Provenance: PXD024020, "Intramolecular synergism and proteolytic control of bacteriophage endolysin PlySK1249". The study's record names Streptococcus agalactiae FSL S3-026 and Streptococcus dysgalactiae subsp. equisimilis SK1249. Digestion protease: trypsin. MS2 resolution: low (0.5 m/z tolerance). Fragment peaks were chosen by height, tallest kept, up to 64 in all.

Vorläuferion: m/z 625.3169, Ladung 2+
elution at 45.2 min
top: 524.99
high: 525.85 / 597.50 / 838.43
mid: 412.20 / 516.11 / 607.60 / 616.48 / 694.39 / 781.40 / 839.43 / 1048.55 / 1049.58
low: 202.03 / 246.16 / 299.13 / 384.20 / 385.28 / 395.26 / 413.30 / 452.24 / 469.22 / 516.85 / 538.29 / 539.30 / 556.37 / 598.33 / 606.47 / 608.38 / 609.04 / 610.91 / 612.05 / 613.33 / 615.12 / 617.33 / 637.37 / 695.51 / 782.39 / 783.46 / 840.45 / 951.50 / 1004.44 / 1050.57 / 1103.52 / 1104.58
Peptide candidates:
1) SNPIGSGPYMVK: confident, 99%
Modified residues: none
Calculated monoisotopic mass: 1248.6173 Da
Explained intensity: 72%
Backbone bonds with an ion: 8 of 11
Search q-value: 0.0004
Measured neutral mass: 1248.619 Da
Stretches of unproven order: S1-N2, P8-M10
Peak identities: 246.16 y2, 637.37 y5, 694.39 y6, 781.40 y7, 838.43 y8, 1048.55 y10, 524.99 y10++, 299.13 b3, 412.20 b4, 469.22 b5, 556.37 b6, 613.33 b7, 1004.44 b10, 1103.52 b11, 452.24 b5-NH3, 538.29 b6-H2O, 384.20 a4, 616.48 p-H2O++, 413.30 b4 isotope, 695.51 y6 isotope, 782.39 y7 isotope, 839.43 y8 isotope, 1049.58 y10 isotope, 1104.58 b11 isotope